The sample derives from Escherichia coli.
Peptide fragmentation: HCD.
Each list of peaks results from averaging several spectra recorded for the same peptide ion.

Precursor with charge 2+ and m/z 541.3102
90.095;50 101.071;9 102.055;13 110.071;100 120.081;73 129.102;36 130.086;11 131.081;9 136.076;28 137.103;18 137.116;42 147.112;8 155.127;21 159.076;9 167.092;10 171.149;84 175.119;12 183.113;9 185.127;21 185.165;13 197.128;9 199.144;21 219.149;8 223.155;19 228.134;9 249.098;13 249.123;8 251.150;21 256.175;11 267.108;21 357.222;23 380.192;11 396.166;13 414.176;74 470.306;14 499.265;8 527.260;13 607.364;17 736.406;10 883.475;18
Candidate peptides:
#1 VVFEHITTK[Label:13C(6)15N(2)]: very high, 99%
Chemical formula: C44[13C]6H80N10[15N]2O14; Calculated monoisotopic mass: 1080.6059 Da; Stretches of unproven order: none
Marked peaks: E immonium (102.055), H immonium (110.071), F immonium (120.081), y(1)-H2O (137.116), y(1) (155.127), a(2) (171.149), b(2) (199.144), int. HI-CO (223.155), int. EH-H2O (249.098), int. HI (251.150), y(2) (256.175), int. EH (267.108), y(3) (357.222), int. EHI (380.192), int. FEH-H2O (396.166), int. FEH (414.176), y(4) (470.306), int. FEHI (527.260), y(5) (607.364), y(6) (736.406), y(7) (883.475)